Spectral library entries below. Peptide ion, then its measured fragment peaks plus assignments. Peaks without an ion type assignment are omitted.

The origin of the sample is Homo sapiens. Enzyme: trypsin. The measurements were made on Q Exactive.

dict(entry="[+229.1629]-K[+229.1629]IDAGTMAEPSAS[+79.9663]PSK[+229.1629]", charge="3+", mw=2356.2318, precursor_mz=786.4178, mz=[157.097, 167.081, 185.092, 230.170, 294.217, 315.194, 350.713, 376.275, 408.272, 442.755, 443.791, 463.307, 472.302, 513.820, 522.826, 542.348, 560.359, 579.341, 587.427, 588.345, 623.864, 629.382, 688.385, 700.417, 700.506, 815.537, 884.501, 886.577, 943.598, 1013.546, 1016.649, 1026.634, 1044.645, 1147.692, 1175.685, 1246.723, 1347.776, 1375.763], RelativeIntensity=[147, 180, 156, 1000, 67, 288, 155, 435, 972, 189, 123, 325, 257, 356, 902, 86, 957, 210, 271, 747, 491, 278, 369, 333, 98, 363, 694, 101, 114, 73, 103, 91, 199, 80, 171, 164, 91, 148], ann=["int(PS-CO)", "int(PS-H2O)", "int(PS)", "intact tag", "b1^2", "y4-H3PO4^2", "y5-H3PO4^2", "y1", "b3^2", "y7-H3PO4^2", "b4^2", "y2", "b5^2", "b6-H2O^2", "b6^2", "y3-H2O", "y3", "b7-H2O^2", "b1", "b7^2", "b8^2", "y4-H3PO4", "b9^2", "y5-H3PO4", "b2", "b3", "y7-H3PO4", "b4", "b5", "y8-H3PO4", "a6", "b6-H2O", "b6", "a7", "b7", "b8", "a9", "b9"])
Probability correct: 95%

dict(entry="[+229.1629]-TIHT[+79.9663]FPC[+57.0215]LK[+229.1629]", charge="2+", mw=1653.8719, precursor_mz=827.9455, mz=[110.071, 120.080, 230.170, 303.223, 331.217, 376.275, 416.306, 426.291, 444.300, 489.358, 553.365, 581.359, 649.389, 664.398, 746.441, 811.461, 893.508], RelativeIntensity=[411, 47, 1000, 108, 358, 276, 85, 68, 232, 47, 40, 39, 50, 111, 228, 50, 43], ann=["H immonium", "F immonium", "intact tag", "a1", "b1", "y1", "a2", "b2-H2O", "b2", "y2", "a3", "b3", "y3", "b4-H3PO4", "y4", "b5-H3PO4", "y5"])
Probability correct: 99%

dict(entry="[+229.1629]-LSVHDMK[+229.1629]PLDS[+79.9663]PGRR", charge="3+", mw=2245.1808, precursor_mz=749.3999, mz=[110.071, 112.087, 157.108, 158.092, 175.118, 230.170, 315.258, 343.254, 391.223, 412.274, 430.285, 439.193, 468.268, 485.295, 501.360, 511.345, 529.355, 554.314, 635.373, 652.292, 666.413, 684.387, 741.390, 781.438, 797.955, 798.454, 879.483, 912.474], RelativeIntensity=[213, 122, 35, 52, 422, 1000, 121, 185, 39, 44, 239, 33, 42, 56, 69, 34, 128, 167, 161, 40, 53, 41, 37, 328, 79, 139, 36, 54], ann=["H immonium", "R-NH3 immonium", "y1-H2O", "y1-NH3", "y1", "intact tag", "a1", "b1", "b5^2", "b2-H2O", "b2", "int(SVHD)", "y4-NH3", "y4", "a3", "b3-H2O", "b3", "y5-H3PO4", "b7^2", "y5", "b4", "y10-H3PO4^2", "int(HDMK[+229.1629])", "b5", "b10^2", "b10^2 iso1", "y8-H3PO4", "b6"])
Probability correct: 99%